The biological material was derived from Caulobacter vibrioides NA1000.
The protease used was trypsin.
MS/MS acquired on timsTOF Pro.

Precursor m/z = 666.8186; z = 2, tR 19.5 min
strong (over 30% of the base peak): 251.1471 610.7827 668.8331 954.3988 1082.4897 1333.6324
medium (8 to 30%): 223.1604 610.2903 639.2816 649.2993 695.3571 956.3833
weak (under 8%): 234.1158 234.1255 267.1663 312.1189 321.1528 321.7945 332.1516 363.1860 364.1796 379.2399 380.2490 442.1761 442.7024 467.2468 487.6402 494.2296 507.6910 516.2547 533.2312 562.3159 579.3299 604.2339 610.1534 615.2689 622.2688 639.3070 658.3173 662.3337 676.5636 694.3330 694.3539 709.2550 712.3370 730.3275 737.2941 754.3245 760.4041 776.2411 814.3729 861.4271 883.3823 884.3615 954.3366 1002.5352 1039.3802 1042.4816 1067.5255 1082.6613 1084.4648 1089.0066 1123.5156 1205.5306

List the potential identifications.
LHKAEDFEGMR, 99%

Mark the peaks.
363.1860 (y3), 639.2816 (y5), 754.3245 (y6), 442.1761 (y7^2), 954.3988 (y8), 1082.4897 (y9), 610.2903 (y10^2), 251.1471 (b2), 379.2399 (b3), 579.3299 (b5), 694.3539 (b6), 622.2688 (y5-NH3), 737.2941 (y6-NH3), 533.2312 (y9-NH3^2), 658.3173 (precursor-NH3^2)